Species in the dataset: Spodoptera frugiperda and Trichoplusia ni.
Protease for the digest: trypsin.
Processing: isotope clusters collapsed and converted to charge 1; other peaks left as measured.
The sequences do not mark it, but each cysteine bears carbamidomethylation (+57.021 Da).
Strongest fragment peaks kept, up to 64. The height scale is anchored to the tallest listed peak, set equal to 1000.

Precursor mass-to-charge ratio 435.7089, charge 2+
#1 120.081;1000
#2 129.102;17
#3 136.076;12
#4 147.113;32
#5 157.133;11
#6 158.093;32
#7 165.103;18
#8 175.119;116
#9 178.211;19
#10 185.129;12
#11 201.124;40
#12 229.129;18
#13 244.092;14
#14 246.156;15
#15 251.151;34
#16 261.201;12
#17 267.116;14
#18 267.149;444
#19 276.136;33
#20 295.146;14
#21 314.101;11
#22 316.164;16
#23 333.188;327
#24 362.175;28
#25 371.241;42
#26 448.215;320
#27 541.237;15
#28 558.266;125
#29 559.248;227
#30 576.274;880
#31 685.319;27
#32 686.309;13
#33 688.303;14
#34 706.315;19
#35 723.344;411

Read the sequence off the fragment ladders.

Precursor m/z 435.7089 at 2+ works out to 869.403 Da neutral mass.

y ladder (C-terminus first), start = water + proton (19.018):
y1 175.119: +156.101 = R
y2 246.156: +71.037 = A
y3 333.188: +87.032 = S
y4 448.215: +115.027 = D
y5 576.274: +128.059 = Q
y6 723.344: +147.070 = F
Last y ion to whole peptide (MH+): 147.07 = F

FFQDSAR, calculated mass 869.403 Da, is the peptide that was matched.

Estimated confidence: 0.99
Annotation: 175.12 -> y1 +R, 246.16 -> y2 +A, 333.19 -> y3 +S, 448.22 -> y4 +D, 576.27 -> y5 +Q, 723.34 -> y6 +F, 362.18 -> y6^2+, 295.15 -> b2 +FF, 158.09 -> y1-NH3, 229.13 -> y2-NH3, 316.16 -> y3-NH3, 558.27 -> y5-H2O, 559.25 -> y5-NH3, 706.32 -> y6-NH3, 267.15 -> a2, 244.09 -> internal QD, 276.14 -> internal FQ, 120.08 -> imm. F